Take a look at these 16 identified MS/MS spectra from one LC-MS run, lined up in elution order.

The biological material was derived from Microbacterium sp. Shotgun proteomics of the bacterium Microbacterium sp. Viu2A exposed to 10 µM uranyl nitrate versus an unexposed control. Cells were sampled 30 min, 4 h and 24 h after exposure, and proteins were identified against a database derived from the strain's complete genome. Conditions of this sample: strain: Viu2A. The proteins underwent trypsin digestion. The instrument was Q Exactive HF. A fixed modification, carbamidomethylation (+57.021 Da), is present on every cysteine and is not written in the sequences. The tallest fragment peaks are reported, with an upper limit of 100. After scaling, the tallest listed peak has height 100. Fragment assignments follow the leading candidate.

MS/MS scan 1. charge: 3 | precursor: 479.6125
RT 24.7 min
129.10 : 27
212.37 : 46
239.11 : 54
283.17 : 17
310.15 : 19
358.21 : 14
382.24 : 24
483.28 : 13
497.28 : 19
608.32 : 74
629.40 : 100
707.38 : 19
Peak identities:
| m/z | ion |
|---|---|
| 629.40 | y6 |
| 239.11 | b2 +TH |
| 310.15 | b3 +A |
| 608.32 | b6 +IGQ |
| 707.38 | b7 +V |
| 129.10 | y1-H2O |
| 283.17 | internal-PGK |
| 382.24 | internal-PGKV |
Best hit: THAIGQVTPGKVTK (0.90)

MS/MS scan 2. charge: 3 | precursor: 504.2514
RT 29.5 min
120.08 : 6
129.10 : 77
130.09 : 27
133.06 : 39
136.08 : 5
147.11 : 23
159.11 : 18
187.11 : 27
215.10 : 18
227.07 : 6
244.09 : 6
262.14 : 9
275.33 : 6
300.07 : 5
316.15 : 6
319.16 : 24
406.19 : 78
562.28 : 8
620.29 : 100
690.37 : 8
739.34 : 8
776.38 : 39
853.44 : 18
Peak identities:
| m/z | ion |
|---|---|
| 147.11 | y1 +K |
| 262.14 | y2 +D |
| 319.16 | y3 +G |
| 406.19 | y4 +S |
| 620.29 | y6 +DV |
| 776.38 | y8 +GV |
| 129.10 | y1-H2O |
| 130.09 | y1-NH3 |
| 159.11 | internal-VS-CO |
| 187.11 | internal-VS |
| 215.10 | internal-VD |
| 120.08 | imm. F |
Best hit: QFKETTGVDVSGDK (0.90)

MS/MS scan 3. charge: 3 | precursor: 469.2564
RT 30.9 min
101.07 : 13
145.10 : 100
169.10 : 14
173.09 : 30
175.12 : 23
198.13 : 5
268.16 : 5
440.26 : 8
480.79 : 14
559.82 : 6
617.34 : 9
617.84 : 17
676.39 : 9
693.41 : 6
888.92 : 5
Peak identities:
| m/z | ion |
|---|---|
| 175.12 | y1 +R |
| 440.26 | y4 +PPA |
| 693.41 | y6 +PR |
| 480.79 | y9++ +PAV |
| 559.82 | y11++ +SA |
| 617.34 | y12++ +D |
| 173.09 | b2 +TA |
| 676.39 | y6-NH3 |
| 145.10 | a2 |
| 169.10 | internal-AP |
| 268.16 | internal-PAV |
Best hit: TADSAPAVPRPPAR (0.90)

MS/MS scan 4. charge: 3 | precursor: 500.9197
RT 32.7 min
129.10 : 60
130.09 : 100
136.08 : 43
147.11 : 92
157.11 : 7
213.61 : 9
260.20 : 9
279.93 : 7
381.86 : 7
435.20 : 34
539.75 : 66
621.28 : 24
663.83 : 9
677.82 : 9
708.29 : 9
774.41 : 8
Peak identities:
| m/z | ion |
|---|---|
| 147.11 | y1 +K |
| 260.20 | y2 +I |
| 435.20 | b3 +RYD |
| 708.29 | b6 +TGD |
| 539.75 | b9++ +RVD |
| 621.28 | b10++ +Y |
| 677.82 | b11++ +I |
| 129.10 | y1-H2O |
| 130.09 | y1-NH3 |
| 136.08 | imm. Y |
Best hit: RYDTGDRVDYIK (0.90)

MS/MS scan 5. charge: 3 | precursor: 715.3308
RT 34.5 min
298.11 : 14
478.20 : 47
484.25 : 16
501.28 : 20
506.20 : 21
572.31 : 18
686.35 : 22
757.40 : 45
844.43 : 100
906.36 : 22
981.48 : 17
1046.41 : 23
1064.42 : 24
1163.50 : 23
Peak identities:
| m/z | ion |
|---|---|
| 501.28 | y4 |
| 572.31 | y5 +A |
| 686.35 | y6 +N |
| 757.40 | y7 +A |
| 844.43 | y8 +S |
| 981.48 | y9 +H |
| 298.11 | b3 +(-17.03)-QGE |
| 506.20 | b5 +AH |
| 906.36 | b9 |
| 1064.42 | b11 +SA |
| 1163.50 | b12 +V |
| 484.25 | y4-NH3 |
| 1046.41 | b11-H2O |
| 478.20 | a5 |
Best hit: (-17.03)-QGEAHLDGDSAVHSANAPQTR (0.99)

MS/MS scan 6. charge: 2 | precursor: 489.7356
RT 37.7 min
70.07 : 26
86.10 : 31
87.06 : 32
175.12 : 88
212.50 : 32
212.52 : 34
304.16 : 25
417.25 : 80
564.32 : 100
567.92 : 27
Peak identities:
| m/z | ion |
|---|---|
| 175.12 | y1 +R |
| 304.16 | y2 +E |
| 417.25 | y3 +L |
| 564.32 | y4 +F |
| 86.10 | imm. L/I |
| 87.06 | imm. N |
Best hit: GDNQFLER (0.99)

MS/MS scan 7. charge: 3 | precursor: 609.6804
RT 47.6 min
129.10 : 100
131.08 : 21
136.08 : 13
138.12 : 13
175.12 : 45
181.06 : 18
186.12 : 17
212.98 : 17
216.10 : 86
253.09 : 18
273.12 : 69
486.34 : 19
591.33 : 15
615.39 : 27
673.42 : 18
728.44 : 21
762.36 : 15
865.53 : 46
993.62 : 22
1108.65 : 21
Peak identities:
| m/z | ion |
|---|---|
| 175.12 | y1 +R |
| 486.34 | y4 +VIV |
| 615.39 | y5 +E |
| 865.53 | y7 +HI |
| 993.62 | y8 +K |
| 1108.65 | y9 +D |
| 216.10 | b2 +SQ |
| 273.12 | b3 +G |
| 253.09 | internal-HD |
Best hit: SQGVPIHDKHIEVIVR (0.99)

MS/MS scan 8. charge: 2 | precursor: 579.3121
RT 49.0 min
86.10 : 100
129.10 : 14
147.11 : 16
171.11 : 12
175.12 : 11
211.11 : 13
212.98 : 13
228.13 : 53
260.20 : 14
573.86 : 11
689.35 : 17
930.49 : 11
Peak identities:
| m/z | ion |
|---|---|
| 147.11 | y1 +K |
| 260.20 | y2 +L |
| 689.35 | y6 |
| 930.49 | y8 +LQ |
| 228.13 | b2 +LN |
| 129.10 | y1-H2O |
| 211.11 | b2-NH3 |
| 86.10 | imm. L/I |
Best hit: LNLQDQADLK (0.90)

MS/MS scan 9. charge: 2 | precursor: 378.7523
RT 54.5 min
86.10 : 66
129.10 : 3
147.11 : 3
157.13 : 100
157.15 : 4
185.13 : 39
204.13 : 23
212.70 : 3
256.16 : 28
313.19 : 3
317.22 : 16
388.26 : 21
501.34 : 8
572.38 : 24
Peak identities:
| m/z | ion |
|---|---|
| 147.11 | y1 +K |
| 204.13 | y2 +G |
| 317.22 | y3 +L |
| 388.26 | y4 +A |
| 501.34 | y5 +I |
| 572.38 | y6 +A |
| 185.13 | b2 +AL |
| 256.16 | b3 +A |
| 129.10 | y1-H2O |
| 157.13 | a2 |
| 86.10 | imm. L/I |
Best hit: ALAIALGK (0.99)

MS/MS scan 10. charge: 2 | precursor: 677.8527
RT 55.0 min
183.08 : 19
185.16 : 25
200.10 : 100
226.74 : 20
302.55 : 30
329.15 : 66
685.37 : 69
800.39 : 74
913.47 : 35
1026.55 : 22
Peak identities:
| m/z | ion |
|---|---|
| 685.37 | y7 |
| 800.39 | y8 +D |
| 913.47 | y9 +I |
| 1026.55 | y10 +L |
| 200.10 | b2 +AQ |
| 329.15 | b3 +E |
| 183.08 | b2-NH3 |
Best hit: AQELIDAPVAGDR (0.90)

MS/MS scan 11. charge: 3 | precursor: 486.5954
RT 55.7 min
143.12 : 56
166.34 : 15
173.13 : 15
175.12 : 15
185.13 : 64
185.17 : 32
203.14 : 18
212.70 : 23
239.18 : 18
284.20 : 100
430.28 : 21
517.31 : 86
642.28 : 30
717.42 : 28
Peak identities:
| m/z | ion |
|---|---|
| 175.12 | y1 +R |
| 430.28 | y4 +ALA |
| 517.31 | y5 +S |
| 717.42 | y7 +SL |
| 642.28 | b6 |
Best hit: ARPDDSVSLSALAR (0.90)

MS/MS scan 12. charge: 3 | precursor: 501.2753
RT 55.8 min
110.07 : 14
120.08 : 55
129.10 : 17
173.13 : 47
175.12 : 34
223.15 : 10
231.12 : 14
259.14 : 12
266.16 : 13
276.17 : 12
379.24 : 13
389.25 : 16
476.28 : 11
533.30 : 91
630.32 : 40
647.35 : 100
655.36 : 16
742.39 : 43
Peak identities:
| m/z | ion |
|---|---|
| 175.12 | y1 +R |
| 276.17 | y2 +T |
| 389.25 | y3 +L |
| 476.28 | y4 +S |
| 533.30 | y5 +G |
| 647.35 | y6 +N |
| 266.16 | b2 +KH |
| 379.24 | b3 +I |
| 655.36 | b5 +FE |
| 742.39 | b6 +S |
| 259.14 | y2-NH3 |
| 630.32 | y6-NH3 |
| 110.07 | imm. H |
| 120.08 | imm. F |
Best hit: KHIFESINGSLTR (0.99)

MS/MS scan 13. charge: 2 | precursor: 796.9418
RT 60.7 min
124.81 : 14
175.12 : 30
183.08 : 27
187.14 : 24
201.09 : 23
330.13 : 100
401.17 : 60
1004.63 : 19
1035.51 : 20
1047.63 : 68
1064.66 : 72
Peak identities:
| m/z | ion |
|---|---|
| 175.12 | y1 +R |
| 1064.66 | y9 |
| 201.09 | b2 +(+42.01)-SA |
| 330.13 | b3 +E |
| 401.17 | b4 +A |
| 1047.63 | y9-NH3 |
| 183.08 | b2-H2O |
Best hit: (+42.01)-SAEAQPEVIVRPVR (0.90)

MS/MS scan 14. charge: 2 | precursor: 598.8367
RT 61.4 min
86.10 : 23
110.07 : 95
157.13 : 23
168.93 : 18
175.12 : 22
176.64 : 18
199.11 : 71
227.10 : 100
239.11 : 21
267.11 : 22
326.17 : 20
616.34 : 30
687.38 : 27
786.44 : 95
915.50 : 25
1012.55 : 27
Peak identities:
| m/z | ion |
|---|---|
| 175.12 | y1 +R |
| 616.34 | y5 |
| 687.38 | y6 +A |
| 786.44 | y7 +V |
| 915.50 | y8 +E |
| 1012.55 | y9 +P |
| 157.13 | a2 |
| 199.11 | internal-PE-CO |
| 227.10 | internal-PE |
| 326.17 | internal-PEV |
| 86.10 | imm. L/I |
Best hit: ALPEVAVQVDR (0.99)

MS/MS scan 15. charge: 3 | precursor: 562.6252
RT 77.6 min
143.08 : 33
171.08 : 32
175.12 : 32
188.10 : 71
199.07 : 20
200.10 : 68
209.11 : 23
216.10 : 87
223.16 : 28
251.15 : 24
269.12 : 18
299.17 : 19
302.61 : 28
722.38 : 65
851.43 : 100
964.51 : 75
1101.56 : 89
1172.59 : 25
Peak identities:
| m/z | ion |
|---|---|
| 175.12 | y1 +R |
| 188.10 | y3++ +AE |
| 722.38 | y6 +SFL |
| 851.43 | y7 +E |
| 964.51 | y8 +L |
| 1101.56 | y9 +H |
| 1172.59 | y10 +A |
| 216.10 | b2 +NT |
| 199.07 | b2-NH3 |
| 269.12 | b3-H2O |
| 200.10 | internal-AQ |
| 223.16 | internal-HL-CO |
| 251.15 | internal-HL |
| 299.17 | internal-AQV |
Best hit: NTAQVAHLESFLAER (0.99)

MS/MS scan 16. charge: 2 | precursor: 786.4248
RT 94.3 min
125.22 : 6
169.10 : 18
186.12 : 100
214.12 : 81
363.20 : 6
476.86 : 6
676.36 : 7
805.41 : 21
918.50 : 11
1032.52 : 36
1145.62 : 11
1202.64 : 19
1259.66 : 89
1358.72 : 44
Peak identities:
| m/z | ion |
|---|---|
| 363.20 | y3 +TSR |
| 676.36 | y6 +EAL |
| 805.41 | y7 +E |
| 918.50 | y8 +L |
| 1032.52 | y9 +N |
| 1145.62 | y10 +L |
| 1202.64 | y11 +G |
| 1259.66 | y12 +G |
| 1358.72 | y13 +V |
| 214.12 | b2 +NV |
| 186.12 | a2 |
Best hit: NVVGGLNLEEALTSR (0.99)